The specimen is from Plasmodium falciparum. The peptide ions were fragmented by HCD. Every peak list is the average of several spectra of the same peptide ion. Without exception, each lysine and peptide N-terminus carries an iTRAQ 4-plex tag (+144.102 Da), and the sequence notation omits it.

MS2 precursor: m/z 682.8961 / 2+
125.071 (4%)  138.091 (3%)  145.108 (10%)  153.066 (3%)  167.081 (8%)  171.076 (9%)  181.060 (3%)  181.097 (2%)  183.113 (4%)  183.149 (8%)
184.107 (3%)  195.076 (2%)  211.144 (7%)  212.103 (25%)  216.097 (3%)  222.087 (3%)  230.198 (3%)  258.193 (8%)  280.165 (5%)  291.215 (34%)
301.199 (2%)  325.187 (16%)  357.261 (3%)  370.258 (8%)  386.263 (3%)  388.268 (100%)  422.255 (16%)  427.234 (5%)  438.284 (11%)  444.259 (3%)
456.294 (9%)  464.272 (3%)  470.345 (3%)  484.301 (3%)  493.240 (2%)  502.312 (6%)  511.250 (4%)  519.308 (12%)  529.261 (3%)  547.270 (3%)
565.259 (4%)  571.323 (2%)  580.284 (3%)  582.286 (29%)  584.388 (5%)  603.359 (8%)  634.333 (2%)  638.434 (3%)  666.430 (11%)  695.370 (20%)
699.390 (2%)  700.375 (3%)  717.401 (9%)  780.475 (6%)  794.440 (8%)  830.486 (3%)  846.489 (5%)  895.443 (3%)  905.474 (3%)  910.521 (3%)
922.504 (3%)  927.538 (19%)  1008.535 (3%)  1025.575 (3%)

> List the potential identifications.
  LVINFDMPK, 99%

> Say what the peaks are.
145.11 (tag ion) | 230.20 (a1) | 258.19 (b1) | 291.22 (y1) | 357.26 (b2) | 370.26 (y2-H2O) | 388.27 (y2) | 470.35 (b3) | 519.31 (y3) | 584.39 (b4) | 634.33 (y4) | 846.49 (b6) | 895.44 (y6) | 1008.54 (y7)